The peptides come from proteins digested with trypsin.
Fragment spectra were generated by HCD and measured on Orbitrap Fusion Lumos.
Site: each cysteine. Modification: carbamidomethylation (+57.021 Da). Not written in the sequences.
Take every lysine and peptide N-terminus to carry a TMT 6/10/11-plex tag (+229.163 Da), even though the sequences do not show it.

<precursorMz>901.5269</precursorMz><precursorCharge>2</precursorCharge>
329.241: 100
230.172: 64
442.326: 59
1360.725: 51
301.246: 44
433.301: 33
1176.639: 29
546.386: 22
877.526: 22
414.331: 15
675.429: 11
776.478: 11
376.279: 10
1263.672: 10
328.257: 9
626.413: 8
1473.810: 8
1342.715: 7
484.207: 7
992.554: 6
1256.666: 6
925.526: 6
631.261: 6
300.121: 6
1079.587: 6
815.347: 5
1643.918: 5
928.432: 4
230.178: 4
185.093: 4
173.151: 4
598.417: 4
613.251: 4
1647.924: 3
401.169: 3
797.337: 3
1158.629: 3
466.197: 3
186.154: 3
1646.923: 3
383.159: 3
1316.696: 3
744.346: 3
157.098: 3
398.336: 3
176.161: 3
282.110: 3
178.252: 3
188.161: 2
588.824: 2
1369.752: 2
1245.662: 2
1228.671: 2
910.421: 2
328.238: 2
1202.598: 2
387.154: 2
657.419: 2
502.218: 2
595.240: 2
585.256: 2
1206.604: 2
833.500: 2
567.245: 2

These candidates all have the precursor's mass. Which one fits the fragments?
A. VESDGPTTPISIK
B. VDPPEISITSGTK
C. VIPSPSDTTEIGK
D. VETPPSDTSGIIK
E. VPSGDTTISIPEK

Candidate C. Matched ions (b and y): 3 for A, 3 for B, 19 for C, 3 for D and 3 for E.

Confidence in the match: 99%
Ion assignments: 376.279 [y1], 433.301 [y2], 546.386 [y3], 675.429 [y4], 776.478 [y5], 877.526 [y6], 992.554 [y7], 1079.587 [y8], 1176.639 [y9], 588.824 [y9^2], 1263.672 [y10], 1360.725 [y11], 1473.810 [y12], 329.241 [b1], 442.326 [b2], 626.413 [b4], 925.526 [b7], 1256.666 [b10], 1369.752 [b11], 657.419 [y4-H2O], 1158.629 [y9-H2O], 1245.662 [y10-H2O], 1342.715 [y11-H2O], 301.246 [a1], 414.331 [a2], 598.417 [a4], 1228.671 [a10], 157.098 [int PS-CO], 185.093 [int PS], 282.110 [int PSD-H2O], 300.121 [int PSD], 387.154 [int SPSD], 401.169 [int PSDT], 484.207 [int PSPSD], 502.218 [int PSDTT], 585.256 [int PSPSDT], 631.261 [int PSDTTE], 230.172 [whole tag]